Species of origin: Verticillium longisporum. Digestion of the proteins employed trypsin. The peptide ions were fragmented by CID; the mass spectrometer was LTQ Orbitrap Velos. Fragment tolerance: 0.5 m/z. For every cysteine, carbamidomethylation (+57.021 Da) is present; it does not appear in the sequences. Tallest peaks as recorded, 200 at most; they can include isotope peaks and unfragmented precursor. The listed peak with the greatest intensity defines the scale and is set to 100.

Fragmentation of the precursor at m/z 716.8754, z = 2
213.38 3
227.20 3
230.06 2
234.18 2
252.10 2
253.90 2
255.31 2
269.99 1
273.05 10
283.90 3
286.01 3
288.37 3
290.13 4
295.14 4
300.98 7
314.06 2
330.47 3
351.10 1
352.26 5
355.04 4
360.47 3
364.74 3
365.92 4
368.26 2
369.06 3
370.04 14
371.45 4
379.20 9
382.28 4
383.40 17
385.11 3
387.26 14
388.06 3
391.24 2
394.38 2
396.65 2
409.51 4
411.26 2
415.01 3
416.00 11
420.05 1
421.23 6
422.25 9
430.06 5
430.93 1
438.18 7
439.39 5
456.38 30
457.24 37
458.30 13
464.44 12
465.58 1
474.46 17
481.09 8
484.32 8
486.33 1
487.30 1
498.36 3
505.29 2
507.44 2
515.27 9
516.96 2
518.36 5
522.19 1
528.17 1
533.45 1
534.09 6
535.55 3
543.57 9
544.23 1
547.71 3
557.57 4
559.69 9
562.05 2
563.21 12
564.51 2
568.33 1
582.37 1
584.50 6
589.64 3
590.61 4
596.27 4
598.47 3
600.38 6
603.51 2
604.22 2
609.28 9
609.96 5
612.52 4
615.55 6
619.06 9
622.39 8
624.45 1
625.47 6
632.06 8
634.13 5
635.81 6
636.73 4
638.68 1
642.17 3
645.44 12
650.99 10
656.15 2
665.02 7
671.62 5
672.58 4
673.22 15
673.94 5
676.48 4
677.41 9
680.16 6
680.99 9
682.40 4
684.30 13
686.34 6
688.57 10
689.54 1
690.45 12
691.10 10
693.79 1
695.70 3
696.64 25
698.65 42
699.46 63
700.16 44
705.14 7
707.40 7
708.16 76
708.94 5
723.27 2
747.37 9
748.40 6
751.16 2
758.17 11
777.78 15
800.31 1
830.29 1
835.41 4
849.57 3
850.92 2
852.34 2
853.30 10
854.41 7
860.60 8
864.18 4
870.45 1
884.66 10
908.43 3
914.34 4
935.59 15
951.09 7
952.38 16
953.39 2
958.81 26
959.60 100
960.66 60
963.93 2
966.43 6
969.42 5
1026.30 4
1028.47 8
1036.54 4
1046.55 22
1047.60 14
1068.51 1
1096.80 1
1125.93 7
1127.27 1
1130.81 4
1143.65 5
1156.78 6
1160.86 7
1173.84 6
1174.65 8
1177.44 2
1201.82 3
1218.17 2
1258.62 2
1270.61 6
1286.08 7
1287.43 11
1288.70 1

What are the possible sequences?
SGAGNSPDAIVGFIK (prob. 99%)

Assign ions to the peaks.
b4 (273.05), b5-NH3 (370.04), b5 (387.26), b5 isotope (388.06), b6-H2O (456.38), b6-NH3 (457.24), b6-NH3 isotope (458.30), y4 (464.44), y4 isotope (465.58), b6 (474.46), y5 (563.21), y6 (676.48), b8 (686.34), precursor-H2O^2+ (708.16), y7 (747.37), b10-NH3 (853.30), b11-NH3 (952.38), b11-NH3 isotope (953.39), y9 (959.60), y9 isotope (960.66), b11 (969.42), y10 (1046.55), y10 isotope (1047.60)